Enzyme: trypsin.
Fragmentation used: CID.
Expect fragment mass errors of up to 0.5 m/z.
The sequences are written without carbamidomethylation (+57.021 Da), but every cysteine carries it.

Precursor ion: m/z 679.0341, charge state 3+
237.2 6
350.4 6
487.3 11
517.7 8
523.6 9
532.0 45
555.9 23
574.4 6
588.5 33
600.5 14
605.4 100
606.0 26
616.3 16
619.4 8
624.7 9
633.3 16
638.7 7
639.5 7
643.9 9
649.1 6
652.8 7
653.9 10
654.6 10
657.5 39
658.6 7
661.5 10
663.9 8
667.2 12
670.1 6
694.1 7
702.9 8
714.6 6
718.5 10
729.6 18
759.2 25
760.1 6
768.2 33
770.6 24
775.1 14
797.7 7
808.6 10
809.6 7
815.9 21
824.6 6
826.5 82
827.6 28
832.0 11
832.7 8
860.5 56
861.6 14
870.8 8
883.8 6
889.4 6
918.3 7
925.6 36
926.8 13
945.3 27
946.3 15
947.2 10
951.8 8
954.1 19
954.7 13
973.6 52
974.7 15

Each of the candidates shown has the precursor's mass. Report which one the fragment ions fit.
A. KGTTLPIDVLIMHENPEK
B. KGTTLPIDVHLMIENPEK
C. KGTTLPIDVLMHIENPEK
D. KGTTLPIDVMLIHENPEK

B

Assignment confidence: almost certain, 99%
Fragment annotation: y4 (487.3), b10²⁺ (532.0), y9²⁺ (555.9), b11²⁺ (588.5), y10²⁺ (605.4), y5 (616.3), b12²⁺ or y11-H2O²⁺ (653.9), y6 (729.6), y13²⁺ (768.2), b14²⁺ (775.1), b8-H2O (808.6), b8-H2O M+1 (809.6), y14²⁺ (824.6), b8 (826.5), b8 M+1 (827.6), b15²⁺ (832.0), y7 (860.5), y7 M+1 (861.6), b9 or y16²⁺ (925.6), b17²⁺ or y17-H2O²⁺ (945.3), y17²⁺ (954.1), y8 (973.6), y8 M+1 (974.7)